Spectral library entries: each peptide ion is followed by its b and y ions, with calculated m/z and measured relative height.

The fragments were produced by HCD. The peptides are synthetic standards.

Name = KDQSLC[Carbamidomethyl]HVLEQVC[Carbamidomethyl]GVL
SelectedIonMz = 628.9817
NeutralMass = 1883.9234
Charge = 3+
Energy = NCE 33
M/Z,Abund,ion
132.10,70,y1
231.17,11,y2
244.13,6,b2
288.19,2,y3
372.19,3,b3
435.20,11,b7^2+
448.22,3,y4
484.73,16,b8^2+
541.28,21,b9^2+
572.30,2,b5
605.80,49,b10^2+
669.83,100,b11^2+
719.36,30,b12^2+
732.33,3,b6
757.38,1,y13^2+
799.38,6,b13^2+
827.89,15,b14^2+
869.39,4,b7
877.42,3,b15^2+
968.46,7,b8
1081.55,4,b9
1210.59,4,b10
END

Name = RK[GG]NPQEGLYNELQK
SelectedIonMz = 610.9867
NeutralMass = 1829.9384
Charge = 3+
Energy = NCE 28
M/Z,Abund,ion
147.11,12,y1
275.17,5,y2
305.67,8,b4^2+
369.70,9,b5^2+
388.26,5,y3
397.71,2,y6^2+
434.23,6,b6^2+
462.74,4,b7^2+
513.29,25,b3
517.30,4,y4
519.28,4,b8^2+
611.31,100,y10^2+
631.34,11,y5
659.84,5,y11^2+
722.35,3,b11^2+
738.40,7,b5
794.40,29,y6
867.44,5,b6
907.49,6,y7
924.46,4,b7
964.51,20,y8
1093.55,15,y9
END

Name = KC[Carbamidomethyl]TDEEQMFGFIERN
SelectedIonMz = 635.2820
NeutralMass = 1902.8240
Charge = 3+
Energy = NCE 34
M/Z,Abund,ion
133.06,13,y1
266.15,3,y4^2+
289.13,2,b2
289.16,12,y2
339.68,3,y5^2+
382.15,8,b6^2+
390.18,2,b3
418.20,29,y3
441.73,3,y7^2+
446.18,3,b7^2+
505.21,10,b4
511.70,3,b8^2+
531.29,36,y4
634.25,20,b5
678.36,25,y5
735.38,100,y6
763.29,19,b6
882.45,53,y7
891.35,41,b7
1013.49,12,y8
1022.39,19,b8
1226.48,4,b10
END

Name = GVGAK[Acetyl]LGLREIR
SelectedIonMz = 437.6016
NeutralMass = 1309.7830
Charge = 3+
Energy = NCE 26
M/Z,Abund,ion
157.10,6,b2
175.12,1,y1
288.20,5,y2
372.23,2,y6^2+
428.77,3,y7^2+
513.82,7,y8^2+
549.34,5,y9^2+
577.85,100,y10^2+
END

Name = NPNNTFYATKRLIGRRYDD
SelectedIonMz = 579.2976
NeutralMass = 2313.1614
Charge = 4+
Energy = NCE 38
M/Z,Abund,ion
134.04,22,y1
212.10,34,b2
249.07,7,y2
261.12,2,y6^3+
326.15,7,b3
431.25,6,y10^3+
464.93,9,y11^3+
474.25,4,b12^3+
488.61,31,y12^3+
504.27,5,y8^2+
542.96,100,y13^3+
568.24,6,y4
591.98,81,y14^3+
625.67,67,y15^3+
663.68,34,y16^3+
689.37,5,b17^3+
701.70,20,y17^3+
732.41,13,y12^2+
813.94,16,y13^2+
887.47,12,y14^2+
938.00,7,y15^2+
END

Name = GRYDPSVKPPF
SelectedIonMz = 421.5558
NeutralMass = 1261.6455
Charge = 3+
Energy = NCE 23
M/Z,Abund,ion
166.09,6,y1
214.13,2,b2
246.61,9,b4^2+
263.14,7,y2
294.18,10,y5^2+
295.14,21,b5^2+
338.66,29,b6^2+
360.19,84,y3
377.19,3,b3
386.22,33,y7^2+
388.19,3,b7^2+
452.24,5,b8^2+
488.29,58,y4
492.22,100,b4
500.76,68,b9^2+
549.29,6,b10^2+
587.36,56,y5
589.27,19,b5
674.39,25,y6
676.30,29,b6
771.44,4,y7
775.37,10,b7
903.47,2,b8
END

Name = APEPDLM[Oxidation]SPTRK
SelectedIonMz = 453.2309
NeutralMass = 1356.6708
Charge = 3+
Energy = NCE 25
M/Z,Abund,ion
169.10,11,b2
251.16,3,y4^2+
294.68,2,y5^2+
298.14,9,b3
368.19,3,y6^2+
424.74,11,y7^2+
482.25,5,y8^2+
501.31,11,y4
510.22,2,b5
530.78,100,y9^2+
588.35,14,y5
595.30,22,y10^2+
623.30,7,b6
643.82,17,y11^2+
735.38,3,y6
770.34,1,b7
848.47,1,y7
1060.55,2,y9
END